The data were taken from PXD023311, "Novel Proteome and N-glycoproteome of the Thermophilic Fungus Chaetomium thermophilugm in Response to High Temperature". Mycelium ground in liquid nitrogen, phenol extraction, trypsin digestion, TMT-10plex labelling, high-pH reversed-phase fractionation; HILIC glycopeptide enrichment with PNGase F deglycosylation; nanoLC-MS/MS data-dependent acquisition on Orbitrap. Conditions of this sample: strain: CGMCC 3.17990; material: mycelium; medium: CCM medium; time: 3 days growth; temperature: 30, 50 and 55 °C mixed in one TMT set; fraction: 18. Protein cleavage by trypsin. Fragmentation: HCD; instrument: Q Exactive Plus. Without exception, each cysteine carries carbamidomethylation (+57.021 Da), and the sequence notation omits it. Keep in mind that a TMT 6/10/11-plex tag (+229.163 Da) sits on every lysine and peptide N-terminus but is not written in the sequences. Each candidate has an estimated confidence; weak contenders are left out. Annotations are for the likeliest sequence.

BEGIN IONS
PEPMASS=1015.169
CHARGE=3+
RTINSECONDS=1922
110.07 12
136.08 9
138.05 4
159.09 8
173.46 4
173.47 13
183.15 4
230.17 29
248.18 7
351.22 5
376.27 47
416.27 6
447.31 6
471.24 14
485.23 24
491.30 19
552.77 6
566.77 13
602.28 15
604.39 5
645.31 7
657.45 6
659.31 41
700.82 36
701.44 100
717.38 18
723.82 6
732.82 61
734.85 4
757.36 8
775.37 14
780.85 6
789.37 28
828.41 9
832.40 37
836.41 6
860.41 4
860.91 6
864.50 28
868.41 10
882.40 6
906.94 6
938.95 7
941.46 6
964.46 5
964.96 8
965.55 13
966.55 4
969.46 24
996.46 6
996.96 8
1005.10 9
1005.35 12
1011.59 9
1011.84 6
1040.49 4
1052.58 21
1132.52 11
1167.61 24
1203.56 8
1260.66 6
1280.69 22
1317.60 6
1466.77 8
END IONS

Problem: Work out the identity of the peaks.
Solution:
  110.07 immonium H
  136.08 immonium Y
  159.09 immonium W
  230.17 cleaved tag
  351.22 y4++
  376.27 y1
  416.27 b2
  485.23 b6++
  491.30 y2
  566.77 b7++
  602.28 b8++
  604.39 y3
  659.31 b9++
  701.44 y4
  717.38 b4
  723.82 b10-H2O++
  732.82 b10++
  780.85 b11-NH3++
  789.37 b11++
  832.40 b5
  864.50 y5
  882.40 b12++
  938.95 b13++
  941.46 a6
  965.55 y6
  969.46 b6
  996.46 b14++
  996.96 b14++ isotope
  1052.58 y7
  1132.52 b7
  1167.61 y8
  1203.56 b8
  1280.69 y9
  1317.60 b9
  1466.77 y10

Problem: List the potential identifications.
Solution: SVWDDHYANM[Oxidation]LWLDSTYPIDK (99%)